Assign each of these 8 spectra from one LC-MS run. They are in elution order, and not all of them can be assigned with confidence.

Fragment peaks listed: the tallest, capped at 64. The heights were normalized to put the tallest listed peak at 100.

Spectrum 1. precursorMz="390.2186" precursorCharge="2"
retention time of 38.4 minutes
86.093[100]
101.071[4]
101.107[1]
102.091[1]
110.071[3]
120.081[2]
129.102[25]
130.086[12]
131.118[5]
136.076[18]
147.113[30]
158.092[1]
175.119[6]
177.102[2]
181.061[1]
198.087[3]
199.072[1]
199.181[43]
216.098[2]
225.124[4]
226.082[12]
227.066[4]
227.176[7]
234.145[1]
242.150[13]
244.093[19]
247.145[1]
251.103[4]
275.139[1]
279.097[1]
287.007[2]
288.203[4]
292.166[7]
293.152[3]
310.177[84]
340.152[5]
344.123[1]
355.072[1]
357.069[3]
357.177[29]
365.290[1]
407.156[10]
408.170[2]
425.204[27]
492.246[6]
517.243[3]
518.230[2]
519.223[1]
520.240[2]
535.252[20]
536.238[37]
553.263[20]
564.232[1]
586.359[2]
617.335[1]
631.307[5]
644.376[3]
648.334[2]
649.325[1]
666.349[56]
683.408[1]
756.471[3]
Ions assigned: none made
Suggested sequence: not identified

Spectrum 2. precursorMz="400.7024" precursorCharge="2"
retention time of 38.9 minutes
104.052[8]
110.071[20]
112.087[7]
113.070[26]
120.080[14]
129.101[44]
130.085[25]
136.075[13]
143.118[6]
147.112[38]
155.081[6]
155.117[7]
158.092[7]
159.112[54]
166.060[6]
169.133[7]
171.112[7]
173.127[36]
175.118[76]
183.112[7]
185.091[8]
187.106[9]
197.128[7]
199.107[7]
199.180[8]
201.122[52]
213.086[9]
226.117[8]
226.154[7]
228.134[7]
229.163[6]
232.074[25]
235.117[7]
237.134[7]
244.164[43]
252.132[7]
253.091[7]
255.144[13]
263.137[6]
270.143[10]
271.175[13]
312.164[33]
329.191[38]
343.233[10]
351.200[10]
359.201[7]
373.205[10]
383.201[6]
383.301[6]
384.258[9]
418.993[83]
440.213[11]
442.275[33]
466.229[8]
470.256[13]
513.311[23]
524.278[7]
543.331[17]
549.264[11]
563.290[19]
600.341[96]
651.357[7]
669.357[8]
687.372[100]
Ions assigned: none made
Suggested sequence: no reliable match

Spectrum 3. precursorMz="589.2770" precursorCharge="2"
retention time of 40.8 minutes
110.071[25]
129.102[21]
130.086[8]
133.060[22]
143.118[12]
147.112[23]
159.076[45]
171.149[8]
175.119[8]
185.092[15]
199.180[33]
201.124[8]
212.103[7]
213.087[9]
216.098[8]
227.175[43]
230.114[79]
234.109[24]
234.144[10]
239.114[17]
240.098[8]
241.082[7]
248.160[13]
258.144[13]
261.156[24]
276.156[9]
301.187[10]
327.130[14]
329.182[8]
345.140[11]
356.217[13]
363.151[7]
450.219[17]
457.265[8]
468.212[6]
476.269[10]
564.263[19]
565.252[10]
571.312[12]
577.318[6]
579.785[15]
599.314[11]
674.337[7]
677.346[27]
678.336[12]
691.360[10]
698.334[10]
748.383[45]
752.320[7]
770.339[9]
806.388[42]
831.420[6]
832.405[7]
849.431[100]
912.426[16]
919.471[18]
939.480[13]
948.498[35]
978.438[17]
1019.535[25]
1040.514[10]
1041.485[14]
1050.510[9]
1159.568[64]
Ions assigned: none made
Suggested sequence: unassigned

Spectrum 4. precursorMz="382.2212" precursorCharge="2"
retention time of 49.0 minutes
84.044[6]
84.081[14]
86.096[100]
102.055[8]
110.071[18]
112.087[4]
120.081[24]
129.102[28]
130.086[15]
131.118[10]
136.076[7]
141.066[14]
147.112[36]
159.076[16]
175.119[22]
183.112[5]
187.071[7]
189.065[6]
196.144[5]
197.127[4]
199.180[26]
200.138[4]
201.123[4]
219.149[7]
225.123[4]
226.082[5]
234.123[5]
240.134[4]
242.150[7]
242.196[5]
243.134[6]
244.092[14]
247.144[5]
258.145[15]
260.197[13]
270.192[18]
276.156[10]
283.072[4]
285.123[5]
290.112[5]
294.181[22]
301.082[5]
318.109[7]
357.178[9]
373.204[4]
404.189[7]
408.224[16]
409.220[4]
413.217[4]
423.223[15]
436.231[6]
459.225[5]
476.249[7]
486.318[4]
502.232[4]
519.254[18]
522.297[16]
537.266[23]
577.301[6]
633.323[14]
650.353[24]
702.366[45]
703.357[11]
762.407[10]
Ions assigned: 84.044 [imm. E-18], 84.081 [imm. K-17], 86.096 [imm. L/I], 102.055 [imm. E], 120.081 [imm. F], 129.102 [y1-18], 130.086 [y1-17], 147.112 [y1], 242.150 [b3], 294.181 [y2], 423.223 [y3], 522.297 [y4]
Suggested sequence: GALVEFK
How sure: 0.35
Close rivals: anything else (0.65)

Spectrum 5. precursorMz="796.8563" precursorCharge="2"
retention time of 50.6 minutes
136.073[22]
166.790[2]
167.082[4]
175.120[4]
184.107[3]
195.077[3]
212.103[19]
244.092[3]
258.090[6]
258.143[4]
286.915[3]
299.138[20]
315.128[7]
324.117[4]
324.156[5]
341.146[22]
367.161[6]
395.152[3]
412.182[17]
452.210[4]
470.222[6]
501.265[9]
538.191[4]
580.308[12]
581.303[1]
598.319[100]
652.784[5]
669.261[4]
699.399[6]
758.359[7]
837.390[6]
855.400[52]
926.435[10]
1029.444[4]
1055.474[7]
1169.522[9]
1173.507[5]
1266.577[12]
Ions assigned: none made
Suggested sequence: none found

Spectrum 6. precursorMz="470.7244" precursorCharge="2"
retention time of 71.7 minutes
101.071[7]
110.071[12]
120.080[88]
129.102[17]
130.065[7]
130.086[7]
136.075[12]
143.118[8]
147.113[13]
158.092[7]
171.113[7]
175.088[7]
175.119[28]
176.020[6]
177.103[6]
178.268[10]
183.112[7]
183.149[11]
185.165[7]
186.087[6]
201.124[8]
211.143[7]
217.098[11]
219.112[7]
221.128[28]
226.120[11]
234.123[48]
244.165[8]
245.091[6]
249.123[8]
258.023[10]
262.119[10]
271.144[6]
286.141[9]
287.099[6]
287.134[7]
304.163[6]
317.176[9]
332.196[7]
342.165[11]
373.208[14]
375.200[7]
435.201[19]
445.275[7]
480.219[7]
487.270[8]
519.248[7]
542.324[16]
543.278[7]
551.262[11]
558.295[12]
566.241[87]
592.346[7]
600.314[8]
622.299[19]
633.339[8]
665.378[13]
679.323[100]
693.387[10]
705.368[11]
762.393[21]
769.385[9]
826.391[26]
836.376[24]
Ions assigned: 120.080 [imm. F], 158.092 [y1-17], 175.119 [y1], 234.123 [a2], 245.091 [b2-17], 262.119 [b2], 287.134 [y2-17], 304.163 [y2], 375.200 [b3], 435.201 [y3], 566.241 [y4], 679.323 [y5], 826.391 [y6]
Suggested sequence: NFLMMER
How sure: 0.95
Close rivals: none close

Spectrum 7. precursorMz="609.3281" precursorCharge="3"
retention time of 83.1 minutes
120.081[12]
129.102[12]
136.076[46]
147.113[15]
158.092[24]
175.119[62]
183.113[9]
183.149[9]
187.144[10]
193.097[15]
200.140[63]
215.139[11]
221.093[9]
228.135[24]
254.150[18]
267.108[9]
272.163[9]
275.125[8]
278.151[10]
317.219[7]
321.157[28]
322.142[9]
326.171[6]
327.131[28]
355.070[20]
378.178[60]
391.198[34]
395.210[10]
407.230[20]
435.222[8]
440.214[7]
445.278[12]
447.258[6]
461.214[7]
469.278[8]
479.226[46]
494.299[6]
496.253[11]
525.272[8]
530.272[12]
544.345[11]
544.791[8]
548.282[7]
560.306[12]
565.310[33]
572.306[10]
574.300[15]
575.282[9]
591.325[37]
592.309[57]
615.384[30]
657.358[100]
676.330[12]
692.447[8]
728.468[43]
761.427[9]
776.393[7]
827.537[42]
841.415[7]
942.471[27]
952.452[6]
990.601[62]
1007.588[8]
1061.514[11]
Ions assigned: none made
Suggested sequence: unidentified
Part of the spectrum fits: NLYVIAVQGIK (2+, m/z 609.37): 147.113 [y1], 228.135 [b2], 317.219 [y3], 391.198 [b3], 445.278 [y4], 544.345 [y5], 615.384 [y6], 728.468 [y7], 827.537 [y8], 990.601 [y9]

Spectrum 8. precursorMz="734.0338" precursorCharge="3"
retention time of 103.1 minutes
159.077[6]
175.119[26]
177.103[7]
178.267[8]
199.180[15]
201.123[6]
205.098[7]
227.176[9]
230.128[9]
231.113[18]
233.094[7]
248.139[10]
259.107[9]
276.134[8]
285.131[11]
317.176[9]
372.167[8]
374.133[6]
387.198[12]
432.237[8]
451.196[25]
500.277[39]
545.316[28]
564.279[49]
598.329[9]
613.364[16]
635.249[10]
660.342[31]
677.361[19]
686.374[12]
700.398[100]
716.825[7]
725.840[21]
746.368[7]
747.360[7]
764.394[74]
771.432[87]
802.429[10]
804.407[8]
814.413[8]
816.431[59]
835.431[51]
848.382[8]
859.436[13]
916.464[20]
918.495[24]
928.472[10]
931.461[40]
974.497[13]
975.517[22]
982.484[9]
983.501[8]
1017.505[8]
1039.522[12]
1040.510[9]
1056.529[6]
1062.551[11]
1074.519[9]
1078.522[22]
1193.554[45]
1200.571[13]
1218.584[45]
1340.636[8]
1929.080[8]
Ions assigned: none made
Suggested sequence: none found
Part of the spectrum fits: QFDFDGVDLAWR (2+, m/z 734.85): 175.119 [y1], 276.134 [b2], 432.237 [y3], 545.316 [y4], 660.342 [y5], 816.431 [y7], 931.461 [y8], 1193.554 [y10]

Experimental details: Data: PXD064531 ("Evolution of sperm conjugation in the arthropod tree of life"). Sample details: organism: Cuerna striata; material: spermatostyles (pooled from several males); extract: SDS-PAGE gel slice, in-gel tryptic digest; fraction: gel slice 3. Digestion: trypsin. Instrument = Orbitrap Fusion Lumos.